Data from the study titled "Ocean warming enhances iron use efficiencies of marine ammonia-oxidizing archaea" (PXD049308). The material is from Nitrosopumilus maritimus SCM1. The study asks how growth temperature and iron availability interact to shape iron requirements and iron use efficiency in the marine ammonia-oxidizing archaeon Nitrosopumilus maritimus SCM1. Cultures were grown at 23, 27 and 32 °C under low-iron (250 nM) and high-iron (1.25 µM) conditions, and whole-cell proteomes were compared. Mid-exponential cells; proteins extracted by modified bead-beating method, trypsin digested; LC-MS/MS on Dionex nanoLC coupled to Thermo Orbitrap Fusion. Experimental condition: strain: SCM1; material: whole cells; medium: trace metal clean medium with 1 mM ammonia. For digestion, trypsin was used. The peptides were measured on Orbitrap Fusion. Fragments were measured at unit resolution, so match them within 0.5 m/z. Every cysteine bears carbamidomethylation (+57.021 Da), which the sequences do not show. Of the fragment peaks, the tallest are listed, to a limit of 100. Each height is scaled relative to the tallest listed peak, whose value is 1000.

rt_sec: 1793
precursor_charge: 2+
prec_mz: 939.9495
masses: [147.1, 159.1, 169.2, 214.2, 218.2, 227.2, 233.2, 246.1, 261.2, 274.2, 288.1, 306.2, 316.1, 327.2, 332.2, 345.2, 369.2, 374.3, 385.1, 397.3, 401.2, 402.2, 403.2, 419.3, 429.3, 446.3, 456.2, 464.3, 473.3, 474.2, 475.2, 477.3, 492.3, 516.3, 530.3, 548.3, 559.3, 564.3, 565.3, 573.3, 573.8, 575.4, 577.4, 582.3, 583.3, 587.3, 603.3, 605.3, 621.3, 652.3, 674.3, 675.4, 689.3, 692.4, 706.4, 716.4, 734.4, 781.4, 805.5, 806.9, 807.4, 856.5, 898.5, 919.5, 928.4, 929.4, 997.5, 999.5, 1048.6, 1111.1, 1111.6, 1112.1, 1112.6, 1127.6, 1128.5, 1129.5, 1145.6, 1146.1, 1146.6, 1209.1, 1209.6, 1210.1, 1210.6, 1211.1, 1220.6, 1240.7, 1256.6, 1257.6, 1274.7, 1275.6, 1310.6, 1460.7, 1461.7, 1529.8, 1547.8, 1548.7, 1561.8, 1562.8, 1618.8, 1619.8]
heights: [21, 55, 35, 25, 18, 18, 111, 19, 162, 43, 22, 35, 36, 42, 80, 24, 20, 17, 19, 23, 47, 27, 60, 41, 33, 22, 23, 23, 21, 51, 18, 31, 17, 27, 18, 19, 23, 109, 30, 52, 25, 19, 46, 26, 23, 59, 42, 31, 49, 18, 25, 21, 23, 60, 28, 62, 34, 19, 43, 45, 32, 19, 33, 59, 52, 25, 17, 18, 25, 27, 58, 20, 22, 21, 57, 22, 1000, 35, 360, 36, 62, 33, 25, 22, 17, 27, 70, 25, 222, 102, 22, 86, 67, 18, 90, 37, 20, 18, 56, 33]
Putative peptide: IFASWEPENLQSGSDAK (confidence 99%)
PTMs: none
Matched intensity: 60%
Cleavages seen: 13 of 16
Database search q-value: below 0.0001
Species: Nitrosopumilus maritimus
Observed mass: 1877.884 Da
Fragment matches:
147.1 y1
159.1 immonium W
218.2 y2
233.2 a2
261.2 b2
316.1 y3-17
332.2 b3
401.2 b4-18
419.3 b4
477.3 y5
564.3 y6
565.3 y6+i
573.3 y11(2+)
577.4 a5
587.3 b5-18
605.3 b5
674.3 y7-18
692.4 y7
706.4 a6
716.4 b6-18
734.4 b6
805.5 y8
919.5 y9
1048.6 y10
1127.6 y11-18
1128.5 y11-17
1129.5 y11-17+i
1145.6 y11
1256.6 y12-18
1274.7 y12
1275.6 y12+i
1460.7 y13
1461.7 y13+i
1547.8 y14
1548.7 y14+i
1618.8 y15
1619.8 y15+i